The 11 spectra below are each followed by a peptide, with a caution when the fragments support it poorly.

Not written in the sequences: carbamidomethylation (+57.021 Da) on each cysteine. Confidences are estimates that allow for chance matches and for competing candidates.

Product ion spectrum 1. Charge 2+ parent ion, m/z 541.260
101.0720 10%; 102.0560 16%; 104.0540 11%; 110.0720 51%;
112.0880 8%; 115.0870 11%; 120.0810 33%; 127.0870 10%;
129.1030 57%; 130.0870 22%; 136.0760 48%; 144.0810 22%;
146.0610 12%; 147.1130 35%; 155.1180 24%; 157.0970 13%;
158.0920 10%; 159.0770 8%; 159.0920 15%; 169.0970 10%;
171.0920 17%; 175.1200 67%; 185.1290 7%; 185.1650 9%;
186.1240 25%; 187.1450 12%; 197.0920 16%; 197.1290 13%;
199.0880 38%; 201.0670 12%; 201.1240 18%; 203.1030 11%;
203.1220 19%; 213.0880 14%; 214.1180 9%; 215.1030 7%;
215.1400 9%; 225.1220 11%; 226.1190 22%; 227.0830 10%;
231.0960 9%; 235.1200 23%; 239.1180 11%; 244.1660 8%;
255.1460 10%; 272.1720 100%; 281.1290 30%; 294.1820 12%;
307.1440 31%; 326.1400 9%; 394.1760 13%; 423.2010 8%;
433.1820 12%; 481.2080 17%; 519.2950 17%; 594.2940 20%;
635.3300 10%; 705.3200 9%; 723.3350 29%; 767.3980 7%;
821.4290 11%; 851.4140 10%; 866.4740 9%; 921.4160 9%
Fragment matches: 101.0720 (immonium Q) | 104.0540 (immonium M) | 129.1030 (y1-H2O) | 130.0870 (y1-NH3) | 147.1130 (y1) | 203.1220 (a2) | 307.1440 (y2) | 851.4140 (y7)
ID: VMATLMQCK (90%)
Explained intensity: 16%; Bonds covered: 3 of 8

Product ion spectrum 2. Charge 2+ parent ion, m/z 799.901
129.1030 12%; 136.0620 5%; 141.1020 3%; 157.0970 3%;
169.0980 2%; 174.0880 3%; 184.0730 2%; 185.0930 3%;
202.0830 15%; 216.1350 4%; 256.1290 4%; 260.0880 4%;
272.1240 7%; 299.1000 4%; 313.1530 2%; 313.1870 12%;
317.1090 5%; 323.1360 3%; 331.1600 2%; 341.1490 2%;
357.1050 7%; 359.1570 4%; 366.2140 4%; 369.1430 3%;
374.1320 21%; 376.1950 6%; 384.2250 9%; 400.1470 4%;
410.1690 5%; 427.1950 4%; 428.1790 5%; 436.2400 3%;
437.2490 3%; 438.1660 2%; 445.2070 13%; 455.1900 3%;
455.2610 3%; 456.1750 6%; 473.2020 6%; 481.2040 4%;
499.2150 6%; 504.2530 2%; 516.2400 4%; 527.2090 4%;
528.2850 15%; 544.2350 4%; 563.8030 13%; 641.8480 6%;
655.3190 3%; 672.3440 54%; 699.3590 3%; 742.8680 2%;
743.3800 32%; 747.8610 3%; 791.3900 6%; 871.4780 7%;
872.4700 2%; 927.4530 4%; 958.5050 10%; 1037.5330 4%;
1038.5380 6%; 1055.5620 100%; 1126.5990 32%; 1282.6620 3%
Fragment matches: 129.1030 (internal GV-CO) | 141.1020 (internal AP-CO) | 157.0970 (internal GV) | 169.0980 (internal AP) | 174.0880 (a2) | 184.0730 (b2-H2O) | 185.0930 (internal PS) | 202.0830 (b2) | 216.1350 (internal SK) | 256.1290 (internal APS) | 260.0880 (internal SDG) | 272.1240 (internal DGV) | 299.1000 (b3-H2O) | 313.1870 (internal PSK) | 317.1090 (b3) | 357.1050 (b4-NH3) | 359.1570 (internal SDGV) | 374.1320 (b4) | 376.1950 (y4) | 384.2250 (internal APSK) | 436.2400 (y9++) | 445.2070 (a5) | 455.1900 (b5-H2O) | 456.1750 (b5-NH3) | 473.2020 (b5) | 504.2530 (y5) | 516.2400 (a6) | 527.2090 (b6-NH3) | 528.2850 (y11++) | 544.2350 (b6) | 563.8030 (y12++) | 641.8480 (y14++) | 655.3190 (y7-NH3) | 672.3440 (y7) | 699.3590 (y15++) | 743.3800 (y8) | 791.3900 (p-NH3++) | 871.4780 (y9) | 927.4530 (b10) | 958.5050 (y10) | 1038.5380 (y11-NH3) | 1055.5620 (y11) | 1126.5990 (y12)
ID: NSDGVAPSKAPAQGSGR (99%)
Explained intensity: 87%; Bonds covered: 11 of 16

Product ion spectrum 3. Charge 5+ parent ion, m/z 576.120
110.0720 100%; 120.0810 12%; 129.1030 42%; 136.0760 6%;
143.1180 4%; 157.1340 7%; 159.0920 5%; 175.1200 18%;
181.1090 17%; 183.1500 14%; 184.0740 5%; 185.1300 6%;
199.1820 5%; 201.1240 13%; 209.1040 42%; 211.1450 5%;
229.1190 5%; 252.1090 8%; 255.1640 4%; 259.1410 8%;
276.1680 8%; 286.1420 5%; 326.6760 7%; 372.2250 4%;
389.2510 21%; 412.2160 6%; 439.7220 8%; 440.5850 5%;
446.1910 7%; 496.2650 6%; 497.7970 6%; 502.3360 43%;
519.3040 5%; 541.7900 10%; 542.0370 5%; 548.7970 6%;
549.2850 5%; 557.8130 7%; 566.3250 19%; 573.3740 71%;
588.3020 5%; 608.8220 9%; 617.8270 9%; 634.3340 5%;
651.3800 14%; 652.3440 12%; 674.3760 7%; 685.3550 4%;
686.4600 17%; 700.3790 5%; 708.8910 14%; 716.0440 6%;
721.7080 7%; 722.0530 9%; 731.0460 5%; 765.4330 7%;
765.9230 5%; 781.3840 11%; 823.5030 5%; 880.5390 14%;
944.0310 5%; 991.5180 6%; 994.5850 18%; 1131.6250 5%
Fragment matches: 110.0720 (immonium H) | 157.1340 (internal IA-CO) | 175.1200 (y1) | 181.1090 (a2) | 183.1500 (internal PI-CO) | 185.1300 (internal IA) | 201.1240 (internal DI-CO) | 209.1040 (b2) | 211.1450 (internal PI) | 229.1190 (internal DI) | 252.1090 (internal HN) | 259.1410 (y2-NH3) | 276.1680 (y2) | 286.1420 (internal LDG) | 326.6760 (b6++) | 372.2250 (y3-NH3) | 389.2510 (y3) | 412.2160 (b11+++) | 439.7220 (b8++) | 446.1910 (internal HNGH) | 496.2650 (b9++) | 497.7970 (y9++) | 502.3360 (y4) | 519.3040 (b5-H2O) | 557.8130 (y10-NH3++) | 566.3250 (y10++) | 573.3740 (y5) | 608.8220 (b11-H2O++) | 617.8270 (b11++) | 634.3340 (b6-H2O) | 651.3800 (y12++) | 652.3440 (b6) | 674.3760 (b12++) | 685.3550 (b19+++) | 686.4600 (y6) | 700.3790 (y13-NH3++) | 708.8910 (y13++) | 731.0460 (b20+++) | 765.4330 (y14++) | 781.3840 (b7) | 823.5030 (y7) | 880.5390 (y8) | 991.5180 (b9) | 994.5850 (y9) | 1131.6250 (y10)
ID: HATKVDEPIKDILDGIHNGHIALLTR (99%)
Explained intensity: 81%; Bonds covered: 19 of 25

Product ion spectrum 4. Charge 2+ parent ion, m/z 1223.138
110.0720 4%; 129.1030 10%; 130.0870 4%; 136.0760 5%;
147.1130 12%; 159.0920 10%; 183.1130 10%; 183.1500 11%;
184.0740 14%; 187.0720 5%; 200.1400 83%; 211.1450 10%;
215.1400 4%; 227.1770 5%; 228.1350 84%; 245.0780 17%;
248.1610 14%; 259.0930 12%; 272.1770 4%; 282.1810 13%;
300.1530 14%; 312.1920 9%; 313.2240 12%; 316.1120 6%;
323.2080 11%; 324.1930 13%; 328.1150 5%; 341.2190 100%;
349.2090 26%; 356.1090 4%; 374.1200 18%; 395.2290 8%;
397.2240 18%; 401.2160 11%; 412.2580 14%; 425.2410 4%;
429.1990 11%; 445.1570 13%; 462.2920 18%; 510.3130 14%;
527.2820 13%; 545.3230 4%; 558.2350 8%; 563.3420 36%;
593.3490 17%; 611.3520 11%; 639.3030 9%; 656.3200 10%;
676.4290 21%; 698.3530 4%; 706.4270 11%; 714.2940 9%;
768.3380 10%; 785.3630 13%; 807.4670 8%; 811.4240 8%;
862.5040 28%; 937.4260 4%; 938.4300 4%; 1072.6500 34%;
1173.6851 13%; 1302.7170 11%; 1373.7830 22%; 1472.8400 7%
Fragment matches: 129.1030 (y1-H2O) | 130.0870 (y1-NH3) | 147.1130 (y1) | 159.0920 (immonium W) | 183.1500 (internal PI-CO) | 187.0720 (internal AD) | 200.1400 (a2) | 211.1450 (internal PI) | 215.1400 (internal LT) | 227.1770 (internal LL) | 228.1350 (b2) | 245.0780 (internal DE) | 248.1610 (y2) | 259.0930 (internal EE) | 312.1920 (internal TPI) | 313.2240 (a3) | 316.1120 (internal ADE) | 323.2080 (b3-H2O) | 324.1930 (b3-NH3) | 341.2190 (b3) | 349.2090 (y3) | 356.1090 (internal DEE-H2O) | 374.1200 (internal DEE) | 395.2290 (b4-NH3) | 397.2240 (internal PIW) | 401.2160 (internal WLT) | 412.2580 (b4) | 429.1990 (internal LADE) | 445.1570 (internal ADEE) | 462.2920 (y4) | 527.2820 (b5) | 545.3230 (y5-H2O) | 563.3420 (y5) | 611.3520 (internal PIWLT) | 639.3030 (b6-NH3) | 656.3200 (b6) | 676.4290 (y6) | 768.3380 (b7-NH3) | 785.3630 (b7) | 862.5040 (y7) | 1072.6500 (y9) | 1173.6851 (y10) | 1302.7170 (y11) | 1373.7830 (y12) | 1472.8400 (y13)
ID: NLLADEESTVAETPIWLTLTTK (99%)
Explained intensity: 83%; Bonds covered: 18 of 21

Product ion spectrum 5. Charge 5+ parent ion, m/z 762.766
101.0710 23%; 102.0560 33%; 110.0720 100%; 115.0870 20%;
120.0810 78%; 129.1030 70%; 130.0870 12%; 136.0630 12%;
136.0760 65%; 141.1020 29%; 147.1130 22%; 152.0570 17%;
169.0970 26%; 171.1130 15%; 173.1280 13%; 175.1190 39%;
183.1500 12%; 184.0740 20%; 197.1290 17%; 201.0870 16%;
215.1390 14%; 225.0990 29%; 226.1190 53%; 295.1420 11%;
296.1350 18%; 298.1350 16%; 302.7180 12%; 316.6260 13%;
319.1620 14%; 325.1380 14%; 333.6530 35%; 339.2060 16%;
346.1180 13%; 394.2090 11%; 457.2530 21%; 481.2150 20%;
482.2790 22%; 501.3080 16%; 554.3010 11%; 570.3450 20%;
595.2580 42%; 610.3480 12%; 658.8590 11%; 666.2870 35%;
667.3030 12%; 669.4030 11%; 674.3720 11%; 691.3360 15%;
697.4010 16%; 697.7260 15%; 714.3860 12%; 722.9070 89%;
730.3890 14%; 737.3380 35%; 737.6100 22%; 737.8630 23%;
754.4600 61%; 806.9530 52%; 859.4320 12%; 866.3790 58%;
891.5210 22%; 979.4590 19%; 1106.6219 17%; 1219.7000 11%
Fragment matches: 101.0710 (immonium Q) | 102.0560 (immonium E) | 110.0720 (immonium H) | 129.1030 (y1-H2O) | 130.0870 (y1-NH3) | 136.0760 (immonium Y) | 141.1020 (internal PA-CO) | 147.1130 (y1) | 169.0970 (internal PA) | 171.1130 (internal GI) | 197.1290 (internal VP) | 201.0870 (internal AE) | 225.0990 (b2) | 226.1190 (internal PQ) | 296.1350 (b3) | 298.1350 (b6++) | 325.1380 (b7-NH3++) | 333.6530 (b7++) | 339.2060 (internal PQL) | 394.2090 (internal PAPQ) | 481.2150 (b5) | 482.2790 (y13+++) | 501.3080 (y5) | 595.2580 (b6) | 610.3480 (y11++) | 666.2870 (b7) | 674.3720 (y12++) | 714.3860 (y13-NH3++) | 722.9070 (y13++) | 737.3380 (b8) | 754.4600 (y7) | 806.9530 (y15++) | 866.3790 (b9) | 891.5210 (y8) | 979.4590 (b10) | 1106.6219 (y10) | 1219.7000 (y11)
ID: SHAGQNAAELPNS(+79.97)PQHDTYVPAPQLSQHPRPGISK (80%); else SHAGQNAAELPNSPQHDTY(+79.97)VPAPQLSQHPRPGISK (10%); else SHAGQNAAELPNSPQHDT(+79.97)YVPAPQLSQHPRPGISK (5%)

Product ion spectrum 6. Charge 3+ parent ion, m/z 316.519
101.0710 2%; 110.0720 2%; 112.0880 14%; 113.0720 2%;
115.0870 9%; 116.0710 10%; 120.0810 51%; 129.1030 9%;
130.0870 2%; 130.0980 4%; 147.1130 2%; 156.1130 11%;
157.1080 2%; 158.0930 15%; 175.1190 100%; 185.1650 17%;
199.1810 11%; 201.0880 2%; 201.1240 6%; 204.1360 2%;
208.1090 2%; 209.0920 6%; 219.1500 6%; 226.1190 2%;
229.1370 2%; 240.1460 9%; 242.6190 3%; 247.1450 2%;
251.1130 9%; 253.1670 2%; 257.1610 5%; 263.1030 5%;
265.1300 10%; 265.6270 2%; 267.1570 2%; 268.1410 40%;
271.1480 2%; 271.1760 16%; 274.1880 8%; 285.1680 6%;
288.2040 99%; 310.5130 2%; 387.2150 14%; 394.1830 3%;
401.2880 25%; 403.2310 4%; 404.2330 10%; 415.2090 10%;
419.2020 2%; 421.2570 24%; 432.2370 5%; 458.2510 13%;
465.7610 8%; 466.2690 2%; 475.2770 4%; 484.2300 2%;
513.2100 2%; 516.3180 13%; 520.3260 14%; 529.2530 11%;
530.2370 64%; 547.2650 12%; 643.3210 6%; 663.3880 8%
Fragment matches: 101.0710 (a1) | 112.0880 (immonium R-NH3) | 120.0810 (immonium F) | 157.1080 (y1-H2O) | 158.0930 (y1-NH3) | 175.1190 (y1) | 208.1090 (b3-NH3++) | 263.1030 (internal FD) | 265.1300 (b4-H2O++) | 267.1570 (b2-H2O) | 268.1410 (b2-NH3) | 271.1760 (y2-NH3) | 285.1680 (b2) | 288.2040 (y2) | 310.5130 (p-H2O+++) | 401.2880 (y3) | 415.2090 (b3-NH3) | 419.2020 (internal RFD) | 432.2370 (b3) | 516.3180 (y4) | 529.2530 (b4-H2O) | 530.2370 (b4-NH3) | 547.2650 (b4) | 643.3210 (b5-NH3) | 663.3880 (y5)
ID: QRFDIIR (99%)
Explained intensity: 68%; Bonds covered: 5 of 6

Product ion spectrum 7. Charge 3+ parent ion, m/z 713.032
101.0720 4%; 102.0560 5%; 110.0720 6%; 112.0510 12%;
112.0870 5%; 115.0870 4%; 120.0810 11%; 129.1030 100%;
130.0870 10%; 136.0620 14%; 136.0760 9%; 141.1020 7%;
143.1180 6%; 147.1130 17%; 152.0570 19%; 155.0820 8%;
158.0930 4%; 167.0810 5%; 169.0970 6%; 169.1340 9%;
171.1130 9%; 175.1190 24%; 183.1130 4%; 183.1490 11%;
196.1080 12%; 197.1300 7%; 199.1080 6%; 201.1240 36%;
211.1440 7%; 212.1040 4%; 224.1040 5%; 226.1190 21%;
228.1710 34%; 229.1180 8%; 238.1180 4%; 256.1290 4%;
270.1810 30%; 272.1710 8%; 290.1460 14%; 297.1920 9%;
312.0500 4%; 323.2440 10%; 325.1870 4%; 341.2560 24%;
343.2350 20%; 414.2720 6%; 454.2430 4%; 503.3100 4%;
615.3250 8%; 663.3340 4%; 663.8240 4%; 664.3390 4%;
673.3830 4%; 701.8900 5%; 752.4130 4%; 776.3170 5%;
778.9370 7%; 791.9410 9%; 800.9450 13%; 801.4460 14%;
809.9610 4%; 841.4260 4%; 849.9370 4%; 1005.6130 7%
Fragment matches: 112.0870 (immonium R-NH3) | 129.1030 (y1-H2O) | 130.0870 (y1-NH3) | 147.1130 (y1) | 211.1440 (b2-NH3) | 226.1190 (internal GPA) | 228.1710 (b2) | 238.1180 (internal PTG-H2O) | 256.1290 (internal PTG) | 270.1810 (b5++) | 323.2440 (b3-H2O) | 341.2560 (b3) | 343.2350 (y3) | 414.2720 (y4) | 849.9370 (y17-H3PO4++)
ID: VKIPTGPAATS(+79.97)RPVS(+79.97)TAPVK (20%); else VKIPTGPAATSRPVS(+79.97)T(+79.97)APVK (15%); else VKIPTGPAATS(+79.97)RPVST(+79.97)APVK (10%); else VKIPTGPAAT(+79.97)SRPVS(+79.97)TAPVK (10%); else anything else (45%)

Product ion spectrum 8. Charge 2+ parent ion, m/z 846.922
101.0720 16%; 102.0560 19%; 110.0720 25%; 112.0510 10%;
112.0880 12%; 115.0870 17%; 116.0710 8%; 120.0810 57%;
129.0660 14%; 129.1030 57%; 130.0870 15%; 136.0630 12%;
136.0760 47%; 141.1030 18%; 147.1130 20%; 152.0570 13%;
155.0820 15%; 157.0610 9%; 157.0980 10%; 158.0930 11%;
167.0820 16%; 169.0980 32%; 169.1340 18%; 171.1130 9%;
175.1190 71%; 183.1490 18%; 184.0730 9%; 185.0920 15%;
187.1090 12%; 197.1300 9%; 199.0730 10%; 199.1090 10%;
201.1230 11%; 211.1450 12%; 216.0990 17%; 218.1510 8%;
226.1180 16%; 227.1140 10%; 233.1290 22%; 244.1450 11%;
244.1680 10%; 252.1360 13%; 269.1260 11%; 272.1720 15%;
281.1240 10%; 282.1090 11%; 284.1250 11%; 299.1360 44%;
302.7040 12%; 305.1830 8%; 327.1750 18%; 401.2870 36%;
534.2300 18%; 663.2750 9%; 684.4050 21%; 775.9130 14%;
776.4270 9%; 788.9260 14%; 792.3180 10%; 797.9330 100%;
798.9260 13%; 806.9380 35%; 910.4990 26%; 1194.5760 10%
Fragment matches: 102.0560 (immonium E) | 112.0880 (immonium R-NH3) | 158.0930 (y1-NH3) | 175.1190 (y1) | 227.1140 (b2-NH3) | 284.1250 (internal PAD) | 327.1750 (b3-H3PO4) | 401.2870 (y3) | 684.4050 (y6) | 797.9330 (p-H3PO4++) | 910.4990 (y8) | 1194.5760 (b12-H3PO4)
ID: SRT(+79.97)TTGVPEPADLLR (50%); else SRTTT(+79.97)GVPEPADLLR (15%); else SRTT(+79.97)TGVPEPADLLR (15%); else S(+79.97)RTTTGVPEPADLLR (5%)

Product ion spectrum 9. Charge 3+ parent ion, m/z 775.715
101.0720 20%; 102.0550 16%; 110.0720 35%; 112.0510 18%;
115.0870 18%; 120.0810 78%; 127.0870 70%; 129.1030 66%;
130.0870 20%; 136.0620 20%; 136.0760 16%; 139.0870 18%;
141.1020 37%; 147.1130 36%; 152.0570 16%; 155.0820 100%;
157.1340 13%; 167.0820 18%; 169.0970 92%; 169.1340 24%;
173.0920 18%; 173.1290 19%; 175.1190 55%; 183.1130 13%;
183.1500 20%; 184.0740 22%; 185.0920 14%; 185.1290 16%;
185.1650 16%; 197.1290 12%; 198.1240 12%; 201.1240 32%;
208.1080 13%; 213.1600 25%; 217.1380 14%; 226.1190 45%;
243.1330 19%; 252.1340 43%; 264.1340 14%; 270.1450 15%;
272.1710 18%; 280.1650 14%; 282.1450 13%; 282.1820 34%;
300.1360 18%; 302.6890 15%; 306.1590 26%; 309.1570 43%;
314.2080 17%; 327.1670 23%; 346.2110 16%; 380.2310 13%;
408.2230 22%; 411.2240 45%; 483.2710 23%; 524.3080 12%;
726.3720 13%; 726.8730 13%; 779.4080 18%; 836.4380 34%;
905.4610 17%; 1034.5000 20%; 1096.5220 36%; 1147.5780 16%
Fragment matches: 101.0720 (immonium Q) | 102.0550 (immonium E) | 110.0720 (immonium H) | 127.0870 (a2) | 129.1030 (y1-H2O) | 130.0870 (y1-NH3) | 147.1130 (y1) | 155.0820 (b2) | 198.1240 (a3) | 208.1080 (b3-H2O) | 226.1190 (b3) | 252.1340 (internal PAT-H2O) | 270.1450 (internal PAT) | 282.1820 (internal PAI) | 300.1360 (internal MPA) | 309.1570 (b4-H2O) | 314.2080 (internal TVL) | 327.1670 (b4) | 346.2110 (y3) | 408.2230 (b5-H2O) | 411.2240 (internal PAIE) | 483.2710 (y4) | 524.3080 (internal PAIEI) | 779.4080 (y14-H3PO4++) | 836.4380 (y7) | 905.4610 (y8-H3PO4) | 1034.5000 (y9-H3PO4) | 1147.5780 (y10-H3PO4)
ID: GPATVLMPAIEIES(+79.97)PQQHAQK (99%)
Explained intensity: 50%; Bonds covered: 7 of 20

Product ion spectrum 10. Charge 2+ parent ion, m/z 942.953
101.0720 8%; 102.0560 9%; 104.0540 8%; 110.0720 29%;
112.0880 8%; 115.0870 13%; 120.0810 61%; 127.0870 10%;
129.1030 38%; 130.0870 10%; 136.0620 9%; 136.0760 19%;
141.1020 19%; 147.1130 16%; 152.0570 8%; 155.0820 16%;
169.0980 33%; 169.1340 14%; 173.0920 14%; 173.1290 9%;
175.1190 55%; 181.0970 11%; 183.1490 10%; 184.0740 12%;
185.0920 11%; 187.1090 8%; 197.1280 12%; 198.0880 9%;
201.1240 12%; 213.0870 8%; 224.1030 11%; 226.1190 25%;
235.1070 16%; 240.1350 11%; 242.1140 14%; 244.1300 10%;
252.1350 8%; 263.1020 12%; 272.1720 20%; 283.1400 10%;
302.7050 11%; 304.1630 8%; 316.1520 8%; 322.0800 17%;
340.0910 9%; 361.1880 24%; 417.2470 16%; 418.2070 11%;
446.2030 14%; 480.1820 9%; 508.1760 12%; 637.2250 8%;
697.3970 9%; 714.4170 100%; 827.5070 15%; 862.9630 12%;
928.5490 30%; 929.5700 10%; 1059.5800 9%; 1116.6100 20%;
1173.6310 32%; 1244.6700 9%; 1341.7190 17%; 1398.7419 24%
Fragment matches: 102.0560 (immonium E) | 104.0540 (immonium M) | 112.0880 (immonium R-NH3) | 120.0810 (immonium F) | 127.0870 (internal GP-CO) | 141.1020 (internal PA-CO) | 155.0820 (internal GP) | 169.0980 (internal PA) | 173.0920 (internal AT) | 173.1290 (internal TV-CO) | 175.1190 (y1) | 201.1240 (internal TV) | 226.1190 (internal GPA) | 242.1140 (b3-H3PO4) | 283.1400 (internal GPAG) | 304.1630 (y2) | 322.0800 (b3-H2O) | 340.0910 (b3) | 417.2470 (y3) | 446.2030 (b5-H3PO4) | 714.4170 (y6) | 827.5070 (y7) | 928.5490 (y8) | 1059.5800 (y9) | 1116.6100 (y10) | 1173.6310 (y11) | 1244.6700 (y12) | 1341.7190 (y13) | 1398.7419 (y14)
ID: S(+79.97)ATFGPAGGMTIPTVLER (85%); else SAT(+79.97)FGPAGGMTIPTVLER (10%)
Explained intensity: 58%; Bonds covered: 13 of 17

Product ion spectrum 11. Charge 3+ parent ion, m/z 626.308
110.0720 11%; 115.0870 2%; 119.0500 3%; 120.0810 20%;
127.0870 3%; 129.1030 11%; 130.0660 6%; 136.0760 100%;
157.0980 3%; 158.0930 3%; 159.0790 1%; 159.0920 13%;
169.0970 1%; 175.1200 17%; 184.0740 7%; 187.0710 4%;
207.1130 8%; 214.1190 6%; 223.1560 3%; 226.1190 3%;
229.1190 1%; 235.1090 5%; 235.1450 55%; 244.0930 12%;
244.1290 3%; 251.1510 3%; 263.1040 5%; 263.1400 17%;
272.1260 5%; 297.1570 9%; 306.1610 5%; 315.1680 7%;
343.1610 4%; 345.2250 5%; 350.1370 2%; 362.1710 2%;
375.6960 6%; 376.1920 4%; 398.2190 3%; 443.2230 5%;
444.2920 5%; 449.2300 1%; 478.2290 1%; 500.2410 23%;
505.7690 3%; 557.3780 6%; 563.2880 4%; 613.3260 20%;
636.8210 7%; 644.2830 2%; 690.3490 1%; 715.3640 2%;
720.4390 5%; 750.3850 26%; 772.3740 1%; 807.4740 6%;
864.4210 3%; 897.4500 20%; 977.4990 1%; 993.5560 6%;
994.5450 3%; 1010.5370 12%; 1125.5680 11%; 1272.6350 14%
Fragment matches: 110.0720 (immonium H) | 120.0810 (immonium F) | 129.1030 (internal GV-CO) | 136.0760 (immonium Y) | 157.0980 (internal GV) | 158.0930 (y1-NH3) | 175.1200 (y1) | 187.0710 (internal AD) | 207.1130 (internal YA-CO) | 223.1560 (internal HL-CO) | 229.1190 (internal DL) | 235.1090 (internal YA) | 235.1450 (a2) | 244.0930 (internal ADG) | 251.1510 (internal HL) | 263.1040 (internal FD) | 263.1400 (b2) | 272.1260 (internal DGV) | 306.1610 (y2) | 343.1610 (internal ADGV) | 350.1370 (internal YAD) | 362.1710 (internal VFD) | 375.6960 (y6++) | 398.2190 (internal LFH) | 443.2230 (y3) | 449.2300 (y7++) | 500.2410 (y4) | 505.7690 (y8++) | 563.2880 (y9++) | 613.3260 (y5) | 636.8210 (y10++) | 750.3850 (y6) | 772.3740 (y13++) | 897.4500 (y7) | 1010.5370 (y8) | 1125.5680 (y9) | 1272.6350 (y10)
ID: VYADGVFDLFHLGHMR (99%)
Explained intensity: 79%; Bonds covered: 12 of 15

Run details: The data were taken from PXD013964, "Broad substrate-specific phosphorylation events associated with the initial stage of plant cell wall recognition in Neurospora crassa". Sample from Neurospora crassa. Proteolysis: trypsin. The measurements were made on Q Exactive.